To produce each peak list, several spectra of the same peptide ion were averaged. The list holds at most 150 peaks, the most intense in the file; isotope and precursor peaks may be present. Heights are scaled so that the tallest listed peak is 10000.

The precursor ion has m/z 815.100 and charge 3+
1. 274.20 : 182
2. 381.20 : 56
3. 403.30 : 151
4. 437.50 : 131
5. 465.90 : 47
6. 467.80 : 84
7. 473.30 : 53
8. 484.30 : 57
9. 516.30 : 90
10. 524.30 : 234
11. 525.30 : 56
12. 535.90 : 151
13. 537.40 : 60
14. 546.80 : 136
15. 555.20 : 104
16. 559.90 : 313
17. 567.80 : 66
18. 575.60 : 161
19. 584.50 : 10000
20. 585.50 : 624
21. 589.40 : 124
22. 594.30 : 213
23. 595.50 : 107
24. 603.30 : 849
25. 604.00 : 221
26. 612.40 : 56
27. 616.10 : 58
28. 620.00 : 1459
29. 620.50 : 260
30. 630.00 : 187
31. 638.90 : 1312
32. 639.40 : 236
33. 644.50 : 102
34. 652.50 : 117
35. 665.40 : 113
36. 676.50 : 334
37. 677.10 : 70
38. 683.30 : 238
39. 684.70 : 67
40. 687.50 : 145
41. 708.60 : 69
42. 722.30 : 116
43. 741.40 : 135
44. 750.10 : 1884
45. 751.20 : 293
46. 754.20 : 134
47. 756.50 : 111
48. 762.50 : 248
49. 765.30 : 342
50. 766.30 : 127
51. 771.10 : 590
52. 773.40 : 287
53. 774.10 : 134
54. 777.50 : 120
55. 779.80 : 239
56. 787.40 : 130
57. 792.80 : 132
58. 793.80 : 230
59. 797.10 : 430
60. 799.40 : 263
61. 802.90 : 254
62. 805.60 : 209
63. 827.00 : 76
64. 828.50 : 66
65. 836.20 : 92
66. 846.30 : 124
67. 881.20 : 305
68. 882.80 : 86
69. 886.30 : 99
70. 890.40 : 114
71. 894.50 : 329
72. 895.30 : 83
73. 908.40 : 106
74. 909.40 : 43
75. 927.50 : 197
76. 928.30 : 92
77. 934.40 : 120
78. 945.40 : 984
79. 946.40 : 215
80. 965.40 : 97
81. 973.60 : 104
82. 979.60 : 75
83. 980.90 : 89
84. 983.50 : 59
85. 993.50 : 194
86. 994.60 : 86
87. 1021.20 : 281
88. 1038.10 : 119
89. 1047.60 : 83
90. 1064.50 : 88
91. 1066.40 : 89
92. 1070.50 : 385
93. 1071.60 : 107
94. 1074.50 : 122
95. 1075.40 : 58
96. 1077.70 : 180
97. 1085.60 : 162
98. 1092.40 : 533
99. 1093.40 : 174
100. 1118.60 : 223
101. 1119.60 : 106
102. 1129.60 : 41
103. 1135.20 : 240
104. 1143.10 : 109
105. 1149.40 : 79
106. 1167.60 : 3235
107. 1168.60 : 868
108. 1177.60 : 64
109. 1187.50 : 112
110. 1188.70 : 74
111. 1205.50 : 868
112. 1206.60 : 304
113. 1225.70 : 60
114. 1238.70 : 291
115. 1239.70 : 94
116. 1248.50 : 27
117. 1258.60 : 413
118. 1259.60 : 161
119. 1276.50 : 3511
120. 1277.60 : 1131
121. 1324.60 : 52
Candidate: ASPIDAQYVFLAPPSIEQLEVR, probability 99%
Mods: none; Calculated monoisotopic mass: 2442.2795 Da; Species: Schizosaccharomyces pombe; Order not shown by the fragments: A1-Q7, P14-I16, E17-L19, E20-V21
Identified fragments: 584.50 -> y10^2 | 594.30 -> b11-H2O^2 | 603.30 -> b11^2 | 620.00 -> y11^2 | 638.90 -> b12^2 | 676.50 -> y12^2 | 683.30 -> b7 | 750.10 -> y13^2 | 773.40 -> y6 | 799.40 -> y14^2 | 881.20 -> y15^2 | 945.40 -> b9 | 946.40 -> b9 13C | 1021.20 -> b19^2 | 1070.50 -> y9 | 1071.60 -> y9 13C | 1092.40 -> b10 | 1093.40 -> b10 13C | 1135.20 -> b21^2 | 1167.60 -> y10 | 1168.60 -> y10 13C | 1205.50 -> b11 | 1206.60 -> b11 13C | 1238.70 -> y11 | 1239.70 -> y11 13C | 1258.60 -> b12-H2O | 1259.60 -> b12-H2O 13C | 1276.50 -> b12 | 1277.60 -> b12 13C

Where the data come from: The sample analysed here came from Schizosaccharomyces pombe. MS2 fragmentation method: CID. Fragment masses are of low resolution, good to about 0.5 m/z.